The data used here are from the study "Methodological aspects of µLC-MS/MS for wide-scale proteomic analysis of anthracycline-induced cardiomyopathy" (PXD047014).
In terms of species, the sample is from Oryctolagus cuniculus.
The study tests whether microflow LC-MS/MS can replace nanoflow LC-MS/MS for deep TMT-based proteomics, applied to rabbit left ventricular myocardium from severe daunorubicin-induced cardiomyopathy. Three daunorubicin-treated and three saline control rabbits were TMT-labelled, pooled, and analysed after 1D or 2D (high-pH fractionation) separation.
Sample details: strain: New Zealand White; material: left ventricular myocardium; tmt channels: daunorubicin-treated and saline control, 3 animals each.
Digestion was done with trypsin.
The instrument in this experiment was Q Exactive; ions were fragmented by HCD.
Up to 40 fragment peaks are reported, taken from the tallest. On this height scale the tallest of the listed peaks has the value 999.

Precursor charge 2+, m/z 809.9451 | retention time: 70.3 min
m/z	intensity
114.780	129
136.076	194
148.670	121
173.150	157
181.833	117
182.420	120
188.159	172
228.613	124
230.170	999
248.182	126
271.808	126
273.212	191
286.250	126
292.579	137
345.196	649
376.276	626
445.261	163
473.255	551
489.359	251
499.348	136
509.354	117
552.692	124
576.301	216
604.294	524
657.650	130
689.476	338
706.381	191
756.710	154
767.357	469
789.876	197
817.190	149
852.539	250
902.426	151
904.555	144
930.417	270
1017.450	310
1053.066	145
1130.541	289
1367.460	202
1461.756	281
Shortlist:
1) (tmt)-DQMYYSLLK(tmt) | probable, 90%
PTMs: a TMT 6/10/11-plex tag on the N-terminus and a TMT 6/10/11-plex tag on K9 | Precursor error: -5.3 ppm | Matched intensity: 63% | Source protein: Leucine-rich PPR motif-containing protein, mitochondrial (LRPPRC, G1T8M9) | Position in protein: 1019-1027 | Organism: Oryctolagus cuniculus | Order not fixed by the main ion series: none
Peak labels: 136.08 (imm. Y), 230.17 (cleaved tag), 345.20 (b1), 376.28 (y1), 445.26 (a2), 473.26 (b2), 489.36 (y2), 576.30 (a3), 604.29 (b3), 689.48 (y4), 767.36 (b4), 852.54 (y5), 902.43 (a5), 930.42 (b5), 1017.45 (b6), 1130.54 (b7)